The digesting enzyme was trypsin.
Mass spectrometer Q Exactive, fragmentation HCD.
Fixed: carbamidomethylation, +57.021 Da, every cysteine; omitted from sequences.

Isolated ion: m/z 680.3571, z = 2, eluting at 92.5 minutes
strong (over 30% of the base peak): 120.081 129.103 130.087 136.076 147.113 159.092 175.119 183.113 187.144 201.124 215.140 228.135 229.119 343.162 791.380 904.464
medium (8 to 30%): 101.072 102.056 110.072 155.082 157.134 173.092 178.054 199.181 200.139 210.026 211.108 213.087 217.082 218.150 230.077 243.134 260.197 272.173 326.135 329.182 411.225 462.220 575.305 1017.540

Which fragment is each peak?
- 147.113: y1 +K
- 462.220: y4 +DAE
- 575.305: y5 +L
- 791.380: y7 +SE
- 904.464: y8 +L
- 1017.540: y9 +L
- 228.135: b2 +IN
- 343.162: b3 +D
- 129.103: y1-H2O
- 130.087: y1-NH3
- 329.182: y3-H2O
- 211.108: b2-NH3
- 326.135: b3-NH3
- 200.139: a2
- 102.056: immonium E

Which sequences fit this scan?
1. INDLLSELDAEK (85%)
2. INDLLSELDEAK (10%)

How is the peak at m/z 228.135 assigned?
The signal at m/z 228.135 corresponds to b2, namely the first 2 residues (IN), charge 1+.